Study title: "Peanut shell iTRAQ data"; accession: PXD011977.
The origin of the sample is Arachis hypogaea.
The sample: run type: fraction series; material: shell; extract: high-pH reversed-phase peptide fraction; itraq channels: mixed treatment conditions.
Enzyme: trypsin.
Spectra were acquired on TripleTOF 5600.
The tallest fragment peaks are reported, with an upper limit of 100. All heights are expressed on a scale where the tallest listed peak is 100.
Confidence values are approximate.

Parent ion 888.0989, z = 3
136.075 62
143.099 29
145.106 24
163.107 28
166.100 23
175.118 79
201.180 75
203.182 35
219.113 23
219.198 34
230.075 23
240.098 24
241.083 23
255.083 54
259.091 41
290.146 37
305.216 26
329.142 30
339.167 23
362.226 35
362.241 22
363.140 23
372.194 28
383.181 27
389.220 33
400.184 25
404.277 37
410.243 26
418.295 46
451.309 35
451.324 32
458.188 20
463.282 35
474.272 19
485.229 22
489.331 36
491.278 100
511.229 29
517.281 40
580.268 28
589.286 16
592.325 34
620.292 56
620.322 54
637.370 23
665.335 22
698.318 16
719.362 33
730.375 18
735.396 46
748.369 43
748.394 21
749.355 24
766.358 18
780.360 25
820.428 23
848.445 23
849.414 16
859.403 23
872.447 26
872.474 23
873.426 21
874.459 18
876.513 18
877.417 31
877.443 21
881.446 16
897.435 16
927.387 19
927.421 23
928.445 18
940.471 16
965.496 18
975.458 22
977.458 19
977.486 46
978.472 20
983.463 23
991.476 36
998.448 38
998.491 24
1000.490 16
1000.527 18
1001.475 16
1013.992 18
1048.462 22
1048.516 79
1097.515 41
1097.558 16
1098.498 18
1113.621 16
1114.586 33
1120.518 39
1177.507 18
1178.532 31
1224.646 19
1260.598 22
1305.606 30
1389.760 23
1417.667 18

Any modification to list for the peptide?
Yes; an iTRAQ 8-plex tag on the N-terminus.

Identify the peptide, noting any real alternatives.
[iTRAQ8plex]-LADDEEAEQLFVAFAEFEER
Chance of being right: 0.99

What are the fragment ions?
m/z 1048.516: b7
m/z 175.118: y1
m/z 418.295: b1
m/z 977.486: b6
m/z 1097.515: y9
m/z 998.448: y8
m/z 489.331: b2
m/z 1305.606: b9
m/z 580.268: y4
m/z 780.360: y6
m/z 848.445: b5
m/z 927.421: y7
m/z 820.428: a5